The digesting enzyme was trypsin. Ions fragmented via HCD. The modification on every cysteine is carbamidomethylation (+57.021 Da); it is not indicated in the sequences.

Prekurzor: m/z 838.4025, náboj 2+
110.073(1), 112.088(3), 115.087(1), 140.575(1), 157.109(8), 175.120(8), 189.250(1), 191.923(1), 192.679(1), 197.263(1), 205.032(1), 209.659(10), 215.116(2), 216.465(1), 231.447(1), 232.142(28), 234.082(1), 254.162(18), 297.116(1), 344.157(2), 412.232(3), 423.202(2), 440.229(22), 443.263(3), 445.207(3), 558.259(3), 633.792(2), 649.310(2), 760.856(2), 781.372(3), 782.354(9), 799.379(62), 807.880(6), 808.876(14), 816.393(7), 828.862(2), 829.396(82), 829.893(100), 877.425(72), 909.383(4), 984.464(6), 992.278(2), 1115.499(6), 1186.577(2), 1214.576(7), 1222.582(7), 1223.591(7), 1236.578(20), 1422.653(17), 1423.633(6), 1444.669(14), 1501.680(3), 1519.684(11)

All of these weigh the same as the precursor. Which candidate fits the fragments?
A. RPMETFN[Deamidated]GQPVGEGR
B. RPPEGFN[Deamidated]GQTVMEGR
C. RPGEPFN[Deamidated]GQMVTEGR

The peptide is RPGEPFN[Deamidated]GQMVTEGR (C). Matching b and y ions: 7 for A, 10 for B and 15 for C.

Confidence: 99%
Explained peaks: 112.09 is immonium R-NH3 | 157.11 is y1-H2O+ | 175.12 is y1+ | 215.12 is y2-NH3+ | 232.14 is y2+ | 254.16 is b2+ | 344.16 is y3-NH3+ | 412.23 is a4+ | 423.20 is b4-NH3+ | 440.23 is b4+ | 445.21 is y4-NH3+ | 558.26 is b10++ | 649.31 is b12-H2O++ | 781.37 is b7-H2O+ | 782.35 is b7-NH3+ | 799.38 is b7+ | 829.40 is parent-H2O++ | 829.89 is parent-NH3++ | 877.43 is y8+ | 984.46 is b9+ | 1115.50 is b10+ | 1186.58 is a11+ | 1214.58 is b11+ | 1236.58 is y11+ | 1422.65 is y13+ | 1444.67 is b13+ | 1501.68 is b14+ | 1519.68 is y14+